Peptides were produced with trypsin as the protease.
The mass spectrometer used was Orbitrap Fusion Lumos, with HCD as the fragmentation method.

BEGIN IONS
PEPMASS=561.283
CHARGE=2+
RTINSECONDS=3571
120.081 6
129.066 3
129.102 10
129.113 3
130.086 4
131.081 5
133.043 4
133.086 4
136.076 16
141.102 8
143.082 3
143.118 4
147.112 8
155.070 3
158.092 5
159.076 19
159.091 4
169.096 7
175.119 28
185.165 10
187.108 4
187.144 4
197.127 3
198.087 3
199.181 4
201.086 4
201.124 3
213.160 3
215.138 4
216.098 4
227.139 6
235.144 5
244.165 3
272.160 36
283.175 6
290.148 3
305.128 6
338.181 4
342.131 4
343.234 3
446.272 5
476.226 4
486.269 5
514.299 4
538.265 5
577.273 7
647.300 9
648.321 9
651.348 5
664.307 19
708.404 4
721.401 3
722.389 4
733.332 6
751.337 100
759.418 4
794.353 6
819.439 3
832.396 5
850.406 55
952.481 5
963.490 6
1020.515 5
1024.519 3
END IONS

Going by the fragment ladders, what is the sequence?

The precursor is at m/z 561.283, its charge is 2+, and its neutral mass is 1120.551 Da.

y ladder, starting at 19.018 for water plus a proton, read from the C-terminus:
y1 175.119: +156.101 = R
y2 290.148: +115.029 = D
y3 476.226: +186.078 = W
y4 577.273: +101.047 = T
y5 664.307: +87.034 = S
y6 751.337: +87.030 = S
y7 850.406: +99.069 = V
y8 963.490: +113.084 = L/I
y9 1020.515: +57.025 = G
Delta (MH+ - last y): 101.04 = T

b ions read from the N-terminal end; the starting point is a proton (1.007):
b2 159.076: +158.069 = a mass that would fit A + S, or G + T
b3 272.160: +113.084 = L/I

The matched peptide is TGLVSSTWDR, calculated mass 1120.551 Da. The mass differences alone cannot distinguish L from I.

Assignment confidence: 99%
Ion assignments: y_6 at 751.337 | y_7 at 850.406 | b_3 at 272.160 | y_1 at 175.119 | y_5 at 664.307 | b_2 at 159.076 | internal LV-CO at 185.165 | internal VS-H2O at 169.096 | y_4 at 577.273 | y_6-H2O at 733.332 | y_8 at 963.490 | a_2 at 131.081 | y_9 at 1020.515 | y_7-H2O at 832.396 | y_1-NH3 at 158.092 | y_3 at 476.226 | imm(W) at 159.091 | internal VS at 187.108 | a_3 at 244.165 | imm(R) at 129.113 | internal LV at 213.160 | y_2 at 290.148